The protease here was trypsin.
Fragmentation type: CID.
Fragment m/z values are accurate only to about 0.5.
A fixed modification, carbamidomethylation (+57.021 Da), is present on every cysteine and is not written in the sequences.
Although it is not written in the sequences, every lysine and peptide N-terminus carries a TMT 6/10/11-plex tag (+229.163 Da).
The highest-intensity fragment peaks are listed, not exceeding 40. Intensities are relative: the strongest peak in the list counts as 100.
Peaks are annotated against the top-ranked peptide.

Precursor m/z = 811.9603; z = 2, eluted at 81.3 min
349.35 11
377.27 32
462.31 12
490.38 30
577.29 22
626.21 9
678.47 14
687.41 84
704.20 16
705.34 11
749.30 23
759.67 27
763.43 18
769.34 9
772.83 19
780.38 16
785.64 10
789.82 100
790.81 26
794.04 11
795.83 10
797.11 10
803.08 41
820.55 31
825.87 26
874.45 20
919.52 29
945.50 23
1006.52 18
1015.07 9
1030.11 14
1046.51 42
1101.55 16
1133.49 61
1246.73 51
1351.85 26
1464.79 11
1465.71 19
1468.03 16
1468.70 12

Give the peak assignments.
704.20 = y6, 874.45 = y8, 945.50 = y9, 1046.51 = y10, 1133.49 = y11, 1246.73 = y12, 377.27 = b1, 490.38 = b2, 577.29 = b3, 678.47 = b4, 749.30 = b5, 820.55 = b6, 919.52 = b7, 1006.52 = b8, 1351.85 = b11, 1101.55 = b9-H2O, 349.35 = a1, 462.31 = a2, 803.08 = parent-H2O^2

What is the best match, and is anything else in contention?
FLSTAAVSLMTPR
Chance of being right: 99%

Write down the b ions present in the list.
b1, b2, b3, b4, b5, b6, b7, b8 and b11.

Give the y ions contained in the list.
y6, y8, y9, y10, y11 and y12.

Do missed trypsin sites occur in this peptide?
None present.